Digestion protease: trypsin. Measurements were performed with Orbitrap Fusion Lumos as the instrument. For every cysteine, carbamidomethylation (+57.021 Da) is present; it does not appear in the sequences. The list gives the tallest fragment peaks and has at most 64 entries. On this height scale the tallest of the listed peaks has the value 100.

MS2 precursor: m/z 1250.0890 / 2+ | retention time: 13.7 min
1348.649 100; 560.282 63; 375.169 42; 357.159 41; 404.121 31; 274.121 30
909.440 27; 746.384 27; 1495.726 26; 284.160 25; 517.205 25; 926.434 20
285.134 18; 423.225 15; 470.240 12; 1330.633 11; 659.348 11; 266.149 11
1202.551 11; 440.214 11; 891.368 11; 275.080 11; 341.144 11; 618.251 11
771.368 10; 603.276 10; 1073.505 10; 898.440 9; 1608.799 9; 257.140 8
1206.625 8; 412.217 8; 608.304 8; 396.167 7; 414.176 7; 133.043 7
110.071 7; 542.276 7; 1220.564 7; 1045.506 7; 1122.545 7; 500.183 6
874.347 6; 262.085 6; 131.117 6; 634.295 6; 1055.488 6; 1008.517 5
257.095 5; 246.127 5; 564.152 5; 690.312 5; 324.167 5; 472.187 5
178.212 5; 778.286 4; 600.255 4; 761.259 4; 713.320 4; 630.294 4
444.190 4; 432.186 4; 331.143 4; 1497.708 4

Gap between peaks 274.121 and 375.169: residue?
The gap amounts to 101.048; the matching residue is threonine (T) at residue mass 101.048.

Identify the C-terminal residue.
Lysine [K].

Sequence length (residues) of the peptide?
The peptide has 20 residues.

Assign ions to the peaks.
y3 +FEK at 423.23 | y4 +H at 560.28 | y5 +V at 659.35 | y6 +S at 746.38 | y7 +Y at 909.44 | y8 +V at 1008.52 | y9 +N at 1122.55 | y11 +PE at 1348.65 | y12 +F at 1495.73 | y13 +L at 1608.80 | y15^2+ +NE at 926.43 | b2 +IC at 274.12 | b3 +T at 375.17 | b7 at 891.37 | y4-H2O at 542.28 | y11-H2O at 1330.63 | b3-H2O at 357.16 | b4-H2O at 470.24 | b7-NH3 at 874.35 | a2 at 246.13 | internal HF-CO at 257.14 | internal CT at 262.09 | internal CN at 275.08 | internal HF at 285.13 | internal SVH at 324.17 | internal PEN at 341.14 | internal HFE-H2O at 396.17 | internal CNE at 404.12 | internal HFE at 414.18 | internal PENV at 440.21 | internal ICNE at 517.21 | internal PENVY at 603.28 | internal PENVYS at 690.31 | Imm-H at 110.07 | Imm-C(cam) at 133.04

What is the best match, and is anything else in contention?
  ICTICNELFPENVYSVHFEK (0.99)

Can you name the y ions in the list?
y3, y4, y5, y6, y7, y8, y9, y11, y12, y13 and y15.